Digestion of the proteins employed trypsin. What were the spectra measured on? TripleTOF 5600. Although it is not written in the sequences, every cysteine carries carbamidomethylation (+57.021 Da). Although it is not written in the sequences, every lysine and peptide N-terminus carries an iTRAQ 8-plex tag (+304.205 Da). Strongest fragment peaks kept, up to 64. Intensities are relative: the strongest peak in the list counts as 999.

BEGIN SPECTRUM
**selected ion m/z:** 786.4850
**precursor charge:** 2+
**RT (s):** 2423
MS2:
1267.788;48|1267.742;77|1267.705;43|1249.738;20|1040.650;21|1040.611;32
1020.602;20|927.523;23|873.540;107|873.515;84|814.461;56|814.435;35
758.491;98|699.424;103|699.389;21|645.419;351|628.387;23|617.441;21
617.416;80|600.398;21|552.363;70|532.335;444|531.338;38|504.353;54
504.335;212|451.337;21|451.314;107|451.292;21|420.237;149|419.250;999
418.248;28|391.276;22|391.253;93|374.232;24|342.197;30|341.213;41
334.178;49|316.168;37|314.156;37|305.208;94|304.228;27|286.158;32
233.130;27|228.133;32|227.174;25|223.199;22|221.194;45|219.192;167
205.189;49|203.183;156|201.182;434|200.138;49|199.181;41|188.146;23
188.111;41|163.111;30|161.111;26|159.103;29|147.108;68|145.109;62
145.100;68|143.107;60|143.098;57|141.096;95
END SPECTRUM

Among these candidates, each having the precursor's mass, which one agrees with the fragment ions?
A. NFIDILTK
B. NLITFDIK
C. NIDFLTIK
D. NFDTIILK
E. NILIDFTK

E, i.e. NILIDFTK.

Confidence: high, 99%
Peak annotations:
mz,ion
199.181,int. IL-CO
227.174,int. IL
305.208,tag ion
342.197,int. LID
391.253,a_1
419.250,b_1
451.314,y_1
504.353,a_2
532.335,b_2
552.363,y_2
617.416,a_3
628.387,b_3-NH3
645.419,b_3
699.424,y_3
758.491,b_4
814.461,y_4
873.540,b_5
927.523,y_5
1020.602,b_6
1040.611,y_6